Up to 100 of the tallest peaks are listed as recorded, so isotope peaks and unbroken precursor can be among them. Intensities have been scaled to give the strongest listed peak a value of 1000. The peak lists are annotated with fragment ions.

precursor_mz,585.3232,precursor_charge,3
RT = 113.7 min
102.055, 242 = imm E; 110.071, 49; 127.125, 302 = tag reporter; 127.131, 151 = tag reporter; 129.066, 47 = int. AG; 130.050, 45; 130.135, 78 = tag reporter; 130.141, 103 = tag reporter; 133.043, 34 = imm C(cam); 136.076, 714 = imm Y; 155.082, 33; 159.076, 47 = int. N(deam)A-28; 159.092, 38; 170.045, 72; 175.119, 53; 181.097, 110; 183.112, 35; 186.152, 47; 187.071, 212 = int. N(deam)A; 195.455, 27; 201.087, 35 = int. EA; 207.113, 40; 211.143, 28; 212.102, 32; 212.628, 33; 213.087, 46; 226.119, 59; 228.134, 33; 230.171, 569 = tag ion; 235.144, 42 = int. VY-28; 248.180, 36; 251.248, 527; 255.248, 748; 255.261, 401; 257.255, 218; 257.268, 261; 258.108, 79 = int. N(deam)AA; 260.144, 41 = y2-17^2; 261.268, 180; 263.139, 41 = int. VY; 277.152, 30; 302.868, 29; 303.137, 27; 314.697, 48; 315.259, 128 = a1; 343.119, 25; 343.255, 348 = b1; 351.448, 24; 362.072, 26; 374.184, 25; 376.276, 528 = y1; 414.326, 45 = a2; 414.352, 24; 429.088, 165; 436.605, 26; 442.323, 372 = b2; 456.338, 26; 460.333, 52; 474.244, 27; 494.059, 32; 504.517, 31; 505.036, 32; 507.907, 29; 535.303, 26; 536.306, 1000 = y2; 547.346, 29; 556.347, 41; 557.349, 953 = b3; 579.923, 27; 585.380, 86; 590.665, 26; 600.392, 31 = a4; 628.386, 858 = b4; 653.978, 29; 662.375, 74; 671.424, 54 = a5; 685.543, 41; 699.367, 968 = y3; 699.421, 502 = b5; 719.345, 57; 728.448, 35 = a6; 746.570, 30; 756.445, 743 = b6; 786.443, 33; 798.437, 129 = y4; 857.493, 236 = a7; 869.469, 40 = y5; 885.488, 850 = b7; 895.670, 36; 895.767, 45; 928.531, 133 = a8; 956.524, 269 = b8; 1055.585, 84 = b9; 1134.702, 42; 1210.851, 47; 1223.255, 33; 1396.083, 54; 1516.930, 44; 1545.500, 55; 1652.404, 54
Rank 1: (tmt)-LVN(deam)AAGEAVYC(cam)K(tmt)
Reliability: 99%
Other contenders: none
Modified residues: a TMT 6/10/11-plex tag on the N-terminus, deamidation on N3, carbamidomethylation on C11 and a TMT 6/10/11-plex tag on K12; Formula: C72[13C]8H130N16[15N]2O23S; Precursor error: -0.5 ppm; Matched intensity: 70%; Protein: Catalase (A0A3Q2EEA2); Taxon: Cyprinodon variegatus; Precursor neutral mass: 1752.948 Da

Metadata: The sample was obtained from Cyprinodon variegatus. Liver proteins extracted in urea/thiourea/CHAPS by sonication, acetone precipitated, trypsin digested, TMT10-plex labelled, pooled, high-pH reversed-phase fractionated into 8 fractions; nanoLC (EASY-nLC) ESI-MS/MS on LTQ Orbitrap Elite. The sample: run type: fraction series; material: liver; sex: male; TMT mix: 5 ethinyl estradiol 100 ng/L pools and 5 solvent control (DMSO) pools; time: 7 days exposure. The digestion used trypsin. What were the spectra measured on? LTQ Orbitrap Elite.